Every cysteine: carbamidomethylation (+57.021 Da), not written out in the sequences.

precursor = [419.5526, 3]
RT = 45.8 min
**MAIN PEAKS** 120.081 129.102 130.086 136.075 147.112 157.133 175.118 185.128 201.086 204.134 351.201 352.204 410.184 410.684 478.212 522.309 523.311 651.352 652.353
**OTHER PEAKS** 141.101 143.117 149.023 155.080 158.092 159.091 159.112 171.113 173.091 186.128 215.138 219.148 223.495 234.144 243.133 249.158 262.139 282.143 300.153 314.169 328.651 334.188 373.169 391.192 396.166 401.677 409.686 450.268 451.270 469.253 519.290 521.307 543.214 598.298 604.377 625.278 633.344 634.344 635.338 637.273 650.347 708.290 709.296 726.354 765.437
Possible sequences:
- KIYGGLFSEDK - 95%
Modifications: none
Molecular formula: C58H89N13O18
Theoretical neutral mass: 1255.6449 Da
Precursor error: -7.1 ppm
Explained intensity: 23%
Protein match: Serine/threonine-protein kinase 31 (Stk31, Q99MW1)
Location: 83-93
Taxon: Mus musculus
Order not fixed by the main ion series: K1-G5, S8-E9
Fragment matches: 147.11 (y1), 262.14 (y2), 478.21 (y4), 625.28 (y5), 519.29 (b5), 129.10 (y1-18), 130.09 (y1-17), 373.17 (y3-18), 120.08 (Imm-F), 136.08 (Imm-Y)

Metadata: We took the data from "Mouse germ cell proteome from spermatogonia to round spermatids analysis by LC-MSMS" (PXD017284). The sample under study is from Mus musculus. Cleavage enzyme: trypsin. Instrument: Q Exactive HF; fragmentation: HCD.